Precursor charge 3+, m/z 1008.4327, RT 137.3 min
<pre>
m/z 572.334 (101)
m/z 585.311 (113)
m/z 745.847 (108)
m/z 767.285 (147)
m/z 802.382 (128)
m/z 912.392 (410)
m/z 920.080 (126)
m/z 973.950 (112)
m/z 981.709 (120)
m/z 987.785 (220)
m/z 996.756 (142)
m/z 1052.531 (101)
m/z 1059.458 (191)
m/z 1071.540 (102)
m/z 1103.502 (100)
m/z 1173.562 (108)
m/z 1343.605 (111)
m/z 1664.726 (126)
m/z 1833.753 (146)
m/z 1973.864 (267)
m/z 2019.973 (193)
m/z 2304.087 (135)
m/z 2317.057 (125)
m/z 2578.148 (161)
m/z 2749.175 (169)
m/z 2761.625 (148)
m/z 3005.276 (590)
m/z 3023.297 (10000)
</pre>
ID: EGSGGGGGM[Oxidation]DDIFSHIFGGGLFGFM[Oxidation]GNQSR
Chance of being right: 60%
Next best: -
Peak labels: 745.847 y14 2+ | 802.382 y15 2+ | 912.392 y8 | 1059.458 y9 | 1343.605 y13 | 3023.297 parent

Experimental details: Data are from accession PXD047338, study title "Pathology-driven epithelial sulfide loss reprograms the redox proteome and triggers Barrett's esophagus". Origin (species): Homo sapiens. Sample details: material: esophageal biopsy. The protein sample was treated with trypsin for digestion. For these measurements the instrument was timsTOF Pro 2.